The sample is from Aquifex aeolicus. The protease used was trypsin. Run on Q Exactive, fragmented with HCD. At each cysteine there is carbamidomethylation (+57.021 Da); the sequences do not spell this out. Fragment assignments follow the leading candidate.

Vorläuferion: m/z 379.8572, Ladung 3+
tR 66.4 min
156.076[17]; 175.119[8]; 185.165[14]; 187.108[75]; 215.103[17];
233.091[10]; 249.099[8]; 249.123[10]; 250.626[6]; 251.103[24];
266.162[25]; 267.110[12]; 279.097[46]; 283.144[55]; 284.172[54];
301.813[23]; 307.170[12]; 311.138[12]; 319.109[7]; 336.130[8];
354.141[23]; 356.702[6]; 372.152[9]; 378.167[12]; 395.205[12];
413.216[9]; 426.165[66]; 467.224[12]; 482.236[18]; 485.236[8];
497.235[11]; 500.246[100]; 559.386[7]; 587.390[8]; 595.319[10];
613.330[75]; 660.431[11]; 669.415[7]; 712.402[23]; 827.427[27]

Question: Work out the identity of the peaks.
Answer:
187.108  internal-DV-28
215.103  internal-DV
249.099  internal-EH-18
250.626  y4^2
251.103  internal-YD-28
266.162  y2-18
267.110  internal-EH
279.097  internal-YD
283.144  a2
284.172  y2
307.170  y5^2
311.138  b2
336.130  internal-SEH-18
354.141  internal-SEH
356.702  y6^2
378.167  internal-YDV
395.205  y3-18
413.216  y3
426.165  b3
467.224  internal-LSEH
482.236  y4-18
500.246  y4
595.319  y5-18
613.330  y5
712.402  y6
827.427  y7

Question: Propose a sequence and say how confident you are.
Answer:
#1 FYDVLSEHK, almost certain

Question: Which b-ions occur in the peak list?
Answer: b2 and b3.

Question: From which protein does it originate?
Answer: Ribonucleoside-diphosphate reductase subunit alpha (nrdA, O66503), residues 206 to 214.

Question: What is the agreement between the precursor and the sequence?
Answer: We calculate m/z 379.8574, so the error is -0.4 ppm.

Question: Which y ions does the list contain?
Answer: y2, y3, y4, y5, y6 and y7.